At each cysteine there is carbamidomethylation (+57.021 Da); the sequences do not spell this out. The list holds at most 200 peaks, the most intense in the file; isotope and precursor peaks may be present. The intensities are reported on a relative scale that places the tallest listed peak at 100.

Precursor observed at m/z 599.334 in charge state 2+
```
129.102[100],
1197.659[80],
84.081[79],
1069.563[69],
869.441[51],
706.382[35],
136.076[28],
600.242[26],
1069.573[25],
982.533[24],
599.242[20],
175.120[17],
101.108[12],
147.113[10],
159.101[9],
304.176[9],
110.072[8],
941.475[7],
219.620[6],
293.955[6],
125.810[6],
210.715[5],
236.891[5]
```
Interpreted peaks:
147.11  y(1) +K
706.38  y(6)
869.44  y(7) +Y
982.53  y(8) +L
1069.56  y(9) +S
129.10  y(1)-H2O
101.11  a(1)
1197.66  p
84.08  immonium K-NH3
136.08  immonium Y
Interpretation: KSLYTNTSRK [99%]
Elemental formula: C51H88N16O17 | Intensity explained: 77% | Protein match: Large ribosomal subunit protein uL3 (RPL3, P14126) | Precursor neutral mass: 1196.653 Da | Order taken from the database: T5-R9

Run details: Species listed for the study: Chlamydomonas reinhardtii and Saccharomyces cerevisiae. Conditions of this sample: material: cell lysate; medium: full medium with 2% glucose; extract: GFP-Trap co-immunoprecipitation, on-bead tryptic digest. The protease used was trypsin. The instrument was Q Exactive HF. Multiply charged fragments may be listed at their singly charged m/z, since the data were charge-deconvoluted.